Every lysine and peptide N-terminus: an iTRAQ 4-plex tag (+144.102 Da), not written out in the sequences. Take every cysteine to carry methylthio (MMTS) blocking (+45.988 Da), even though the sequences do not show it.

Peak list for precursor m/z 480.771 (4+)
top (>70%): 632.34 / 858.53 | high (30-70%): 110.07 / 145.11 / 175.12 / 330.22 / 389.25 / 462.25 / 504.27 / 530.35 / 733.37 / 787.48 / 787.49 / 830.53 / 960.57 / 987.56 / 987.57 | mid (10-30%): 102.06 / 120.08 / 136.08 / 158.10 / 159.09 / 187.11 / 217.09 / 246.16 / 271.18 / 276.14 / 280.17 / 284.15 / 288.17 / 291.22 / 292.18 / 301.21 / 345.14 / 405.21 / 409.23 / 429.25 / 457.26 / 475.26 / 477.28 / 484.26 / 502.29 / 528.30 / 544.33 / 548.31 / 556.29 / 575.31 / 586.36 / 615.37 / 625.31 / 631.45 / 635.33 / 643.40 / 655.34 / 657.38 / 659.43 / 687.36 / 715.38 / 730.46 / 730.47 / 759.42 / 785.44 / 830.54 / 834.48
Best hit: LKEAGAEVTTGADTIR
Probability correct: 99%
Not ruled out: none close
Bonds covered: 11 of 15
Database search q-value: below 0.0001
Protein: UDP-N-acetylglucosamine 1-carboxyvinyltransferase (murA, B5EQE5)
Position in protein: 267-282
Organism: Acidithiobacillus ferrooxidans
Order taken from the database: L1-E3, V8-T9, T14-I15
Fragment matches: 858.53 (b6), 632.34 (y6), 389.25 (y3), 504.27 (y4), 787.49 (b5), 175.12 (y1), 830.53 (a6), 733.37 (y7), 145.11 (intact tag), 987.57 (b7), 330.22 (b3^2+), 575.31 (y5), 659.43 (b3), 631.45 (a3), 730.47 (b4), 158.10 (y1-17), 345.14 (int TGAD), 271.18 (y2-17), 715.38 (y7-18)

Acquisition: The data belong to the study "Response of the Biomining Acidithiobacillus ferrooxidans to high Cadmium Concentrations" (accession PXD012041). The sample was taken from Acidithiobacillus ferrooxidans ATCC 53993. The proteins were cleaved with trypsin. Spectra from TripleTOF 5600.